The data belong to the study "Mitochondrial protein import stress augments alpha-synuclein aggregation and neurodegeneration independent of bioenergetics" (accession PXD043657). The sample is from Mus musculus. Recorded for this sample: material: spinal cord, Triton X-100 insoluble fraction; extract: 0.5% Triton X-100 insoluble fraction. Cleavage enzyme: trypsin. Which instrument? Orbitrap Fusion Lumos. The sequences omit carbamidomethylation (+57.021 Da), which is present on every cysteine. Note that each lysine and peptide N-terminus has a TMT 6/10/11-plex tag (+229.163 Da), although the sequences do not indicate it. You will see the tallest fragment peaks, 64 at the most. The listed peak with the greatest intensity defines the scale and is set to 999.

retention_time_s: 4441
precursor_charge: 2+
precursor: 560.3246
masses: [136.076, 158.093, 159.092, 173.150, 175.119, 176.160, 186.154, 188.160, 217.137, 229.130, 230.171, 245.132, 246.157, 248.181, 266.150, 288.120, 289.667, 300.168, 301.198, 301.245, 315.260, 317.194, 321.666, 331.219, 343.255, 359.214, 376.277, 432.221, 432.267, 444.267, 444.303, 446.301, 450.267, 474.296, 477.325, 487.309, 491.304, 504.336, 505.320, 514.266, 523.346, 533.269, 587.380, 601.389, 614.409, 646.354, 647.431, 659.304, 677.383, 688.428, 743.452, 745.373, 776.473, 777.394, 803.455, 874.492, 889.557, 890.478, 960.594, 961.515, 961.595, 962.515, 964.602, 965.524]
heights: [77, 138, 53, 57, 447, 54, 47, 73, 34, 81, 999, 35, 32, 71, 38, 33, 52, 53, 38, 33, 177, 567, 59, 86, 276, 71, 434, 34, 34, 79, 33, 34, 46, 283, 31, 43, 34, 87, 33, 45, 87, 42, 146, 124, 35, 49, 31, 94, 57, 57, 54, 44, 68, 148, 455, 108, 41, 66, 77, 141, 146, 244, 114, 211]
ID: LMITDAAR
Confidence: confident
PTMs: only the fixed ones
Chemical formula: C45[13C]4H87N12[15N]O14S
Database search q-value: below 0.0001
Neutral mass: 1118.635 Da
Stretches of unproven order: none
Matched peaks:
m/z 158.093: y1-17
m/z 175.119: y1
m/z 217.137: int MI-28
m/z 229.130: y2-17
m/z 230.171: tag ion
m/z 245.132: int MI
m/z 246.157: y2
m/z 288.120: int TDA
m/z 300.168: y3-17
m/z 315.260: a1
m/z 317.194: y3
m/z 343.255: b1
m/z 432.221: y4
m/z 446.301: a2
m/z 474.296: b2
m/z 533.269: y5
m/z 587.380: b3
m/z 646.354: y6
m/z 688.428: b4
m/z 777.394: y7
m/z 803.455: b5
m/z 874.492: b6